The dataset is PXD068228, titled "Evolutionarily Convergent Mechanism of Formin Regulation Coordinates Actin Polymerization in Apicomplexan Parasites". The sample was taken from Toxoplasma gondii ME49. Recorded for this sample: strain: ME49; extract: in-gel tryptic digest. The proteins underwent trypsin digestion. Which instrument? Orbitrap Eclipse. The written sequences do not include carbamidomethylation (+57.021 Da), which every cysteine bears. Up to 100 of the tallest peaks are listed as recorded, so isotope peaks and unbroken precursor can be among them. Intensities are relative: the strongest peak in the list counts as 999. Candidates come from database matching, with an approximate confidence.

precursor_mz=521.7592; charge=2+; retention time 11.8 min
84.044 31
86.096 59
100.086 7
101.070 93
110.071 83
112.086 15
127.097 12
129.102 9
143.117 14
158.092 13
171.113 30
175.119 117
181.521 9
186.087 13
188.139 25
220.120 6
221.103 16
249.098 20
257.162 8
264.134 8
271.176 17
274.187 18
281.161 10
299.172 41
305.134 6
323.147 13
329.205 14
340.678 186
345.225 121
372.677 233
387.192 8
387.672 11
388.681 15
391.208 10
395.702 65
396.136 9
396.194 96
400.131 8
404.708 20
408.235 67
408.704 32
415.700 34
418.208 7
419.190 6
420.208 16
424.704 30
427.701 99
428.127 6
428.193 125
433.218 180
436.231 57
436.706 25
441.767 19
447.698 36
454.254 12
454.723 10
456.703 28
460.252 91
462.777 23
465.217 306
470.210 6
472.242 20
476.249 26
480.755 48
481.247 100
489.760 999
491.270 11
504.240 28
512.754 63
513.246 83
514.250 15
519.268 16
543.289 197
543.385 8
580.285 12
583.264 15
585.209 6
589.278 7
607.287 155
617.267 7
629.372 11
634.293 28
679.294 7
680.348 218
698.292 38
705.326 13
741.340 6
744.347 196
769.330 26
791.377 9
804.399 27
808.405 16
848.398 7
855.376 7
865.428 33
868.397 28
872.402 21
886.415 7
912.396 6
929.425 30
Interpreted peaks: {"175.119": "y1+ +R", "274.187": "y2+ +V", "345.225": "y3+ +A", "460.252": "y4+ +D", "607.287": "y5+ +M[+15.9949]", "744.347": "y6+ +H", "372.677": "y6++", "872.402": "y7+ +Q", "436.706": "y7++", "929.425": "y8+ +G", "465.217": "y8++", "171.113": "b2+ +LG", "299.172": "b3+ +Q", "436.231": "b4+ +H", "583.264": "b5+ +M[+15.9949]", "698.292": "b6+ +D", "769.330": "b7+ +A", "868.397": "b8+ +V", "158.092": "y1-NH3+", "257.162": "y2-NH3+", "543.289": "y5-CH4SO+", "589.278": "y5-H2O+", "680.348": "y6-CH4SO+", "340.678": "y6-CH4SO++", "808.405": "y7-CH4SO+", "855.376": "y7-NH3+", "404.708": "y7-CH4SO++", "427.701": "y7-H2O++", "428.193": "y7-NH3++", "865.428": "y8-CH4SO+", "912.396": "y8-NH3+", "433.218": "y8-CH4SO++", "456.703": "y8-NH3++", "281.161": "b3-H2O+", "519.268": "b5-CH4SO+", "634.293": "b6-CH4SO+", "804.399": "b8-CH4SO+", "143.117": "a2+", "271.176": "a3+", "408.235": "a4+", "741.340": "a7+", "489.760": "precursor-CH4SO++", "512.754": "precursor-H2O++", "513.246": "precursor-NH3++", "186.087": "int(GQ)", "323.147": "int(GQH)", "400.131": "int(HM[+15.9949]D)", "84.044": "immonium Q-NH3", "86.096": "immonium L/I", "101.070": "immonium Q", "110.071": "immonium H", "112.086": "immonium R-NH3"}
Candidate peptides: {"LGQHM[+15.9949]DAVR": "99%"}
Mass error: +1.2 ppm | Share of listed intensity explained: 83% | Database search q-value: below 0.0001 | Protein: Small ubiquitin family modifier, putative (TGME49_266460, A0A125YUS8) | Residues: 48-56 | Observed mass: 1041.504 Da | Order not shown by the fragments: none